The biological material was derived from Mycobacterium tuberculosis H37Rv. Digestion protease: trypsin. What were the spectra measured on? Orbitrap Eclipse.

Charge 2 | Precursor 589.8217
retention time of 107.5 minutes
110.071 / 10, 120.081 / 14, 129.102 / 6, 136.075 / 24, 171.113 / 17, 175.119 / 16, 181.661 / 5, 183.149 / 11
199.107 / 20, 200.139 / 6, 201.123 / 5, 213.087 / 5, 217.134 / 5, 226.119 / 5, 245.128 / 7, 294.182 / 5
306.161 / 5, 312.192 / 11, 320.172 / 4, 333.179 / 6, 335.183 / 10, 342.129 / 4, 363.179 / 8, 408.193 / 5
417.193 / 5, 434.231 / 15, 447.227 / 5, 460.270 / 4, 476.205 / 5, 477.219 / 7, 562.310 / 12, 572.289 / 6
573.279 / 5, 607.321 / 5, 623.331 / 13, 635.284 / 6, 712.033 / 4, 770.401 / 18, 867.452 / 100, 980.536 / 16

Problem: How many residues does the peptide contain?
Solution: A total of 9 residues.

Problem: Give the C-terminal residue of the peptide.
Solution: Residue: arginine (R).

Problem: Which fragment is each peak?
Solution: 175.119 = y1 +R, 460.270 = y3 +VW, 623.331 = y4 +Y, 770.401 = y5 +F, 867.452 = y6 +P, 434.231 = y6^2, 980.536 = y7 +L, 199.107 = b2 +TP, 312.192 = b3 +L, 294.182 = b3-H2O, 171.113 = a2, 217.134 = int(PF-CO), 245.128 = int(PF), 408.193 = int(PFY), 120.081 = F immonium, 136.075 = Y immonium

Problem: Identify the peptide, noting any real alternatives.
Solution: TPLPFYVWR (confidence 99%)

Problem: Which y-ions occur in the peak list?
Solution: y1, y3, y4, y5, y6 and y7.

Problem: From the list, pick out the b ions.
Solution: b2 and b3.